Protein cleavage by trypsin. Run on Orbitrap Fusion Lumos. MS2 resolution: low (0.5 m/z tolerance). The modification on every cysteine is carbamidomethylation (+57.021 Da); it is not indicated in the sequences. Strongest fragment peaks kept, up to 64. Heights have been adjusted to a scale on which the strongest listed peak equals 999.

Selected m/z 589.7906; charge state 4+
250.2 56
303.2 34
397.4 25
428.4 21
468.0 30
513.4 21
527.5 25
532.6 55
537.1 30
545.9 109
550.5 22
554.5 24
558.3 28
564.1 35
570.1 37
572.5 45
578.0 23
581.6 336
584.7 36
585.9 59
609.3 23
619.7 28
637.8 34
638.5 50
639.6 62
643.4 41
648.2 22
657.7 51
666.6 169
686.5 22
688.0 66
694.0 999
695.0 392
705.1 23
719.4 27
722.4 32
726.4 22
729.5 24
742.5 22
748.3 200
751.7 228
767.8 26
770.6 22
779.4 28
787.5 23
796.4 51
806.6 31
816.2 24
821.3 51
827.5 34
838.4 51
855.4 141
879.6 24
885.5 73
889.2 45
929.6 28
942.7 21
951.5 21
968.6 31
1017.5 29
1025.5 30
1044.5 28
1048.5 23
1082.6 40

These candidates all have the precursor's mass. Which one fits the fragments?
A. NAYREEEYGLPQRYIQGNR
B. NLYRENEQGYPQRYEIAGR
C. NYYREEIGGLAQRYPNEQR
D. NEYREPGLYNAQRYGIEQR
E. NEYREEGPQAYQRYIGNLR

Answer C: NYYREEIGGLAQRYPNEQR.

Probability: 99%
Peak assignments: {"303.2": "y2", "643.4": "y5", "806.6": "y6", "545.9": "y8(2+)", "581.6": "y9(2+)", "666.6": "y11(2+)", "751.7": "y13(2+)", "694.0": "y17(3+)", "748.3": "y18(3+)", "726.4": "b5", "855.4": "b6", "968.6": "b7", "1025.5": "b8", "1082.6": "b9", "250.2": "a2"}